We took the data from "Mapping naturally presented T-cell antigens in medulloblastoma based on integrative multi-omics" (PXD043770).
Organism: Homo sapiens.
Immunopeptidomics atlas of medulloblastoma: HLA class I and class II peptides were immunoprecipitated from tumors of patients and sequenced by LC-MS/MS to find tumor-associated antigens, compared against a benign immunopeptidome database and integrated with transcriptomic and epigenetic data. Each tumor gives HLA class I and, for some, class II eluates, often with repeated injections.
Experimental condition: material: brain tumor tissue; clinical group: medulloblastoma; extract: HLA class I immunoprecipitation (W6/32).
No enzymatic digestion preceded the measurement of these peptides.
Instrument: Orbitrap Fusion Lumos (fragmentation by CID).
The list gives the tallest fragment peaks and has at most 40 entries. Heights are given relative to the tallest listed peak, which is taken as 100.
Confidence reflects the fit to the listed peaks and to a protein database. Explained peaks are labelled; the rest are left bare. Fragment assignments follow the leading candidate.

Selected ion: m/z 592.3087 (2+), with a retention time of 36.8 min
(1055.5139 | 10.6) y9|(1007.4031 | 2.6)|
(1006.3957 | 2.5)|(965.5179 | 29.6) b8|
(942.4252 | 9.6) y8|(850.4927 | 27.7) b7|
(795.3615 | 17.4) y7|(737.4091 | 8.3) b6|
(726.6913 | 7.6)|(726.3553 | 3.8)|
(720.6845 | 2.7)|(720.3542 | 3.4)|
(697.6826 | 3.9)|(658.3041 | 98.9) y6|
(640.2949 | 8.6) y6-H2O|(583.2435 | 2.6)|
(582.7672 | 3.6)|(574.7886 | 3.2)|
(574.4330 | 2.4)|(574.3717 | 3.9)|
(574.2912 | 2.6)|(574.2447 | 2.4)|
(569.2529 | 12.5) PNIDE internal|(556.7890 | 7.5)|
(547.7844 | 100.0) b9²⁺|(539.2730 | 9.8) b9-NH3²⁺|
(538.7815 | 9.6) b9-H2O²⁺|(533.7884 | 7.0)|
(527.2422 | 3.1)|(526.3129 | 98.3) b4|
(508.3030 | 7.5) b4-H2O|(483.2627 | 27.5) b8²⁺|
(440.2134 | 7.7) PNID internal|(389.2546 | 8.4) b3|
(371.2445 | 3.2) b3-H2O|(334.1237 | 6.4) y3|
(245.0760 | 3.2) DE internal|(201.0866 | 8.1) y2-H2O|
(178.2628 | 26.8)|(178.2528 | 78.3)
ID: KIFHPNIDEA
Estimated confidence: firm
PTMs: none
Chemical formula: C54H82N14O16
Error: -0.4 ppm
Matched intensity: 75%
Bonds covered: 8 of 9
Protein: Ubiquitin-conjugating enzyme E2 H (UBE2H, P62256)
Residues: 73-82
Taxon: Homo sapiens
Measured neutral mass: 1182.603 Da
Stretches of unproven order: P5-N6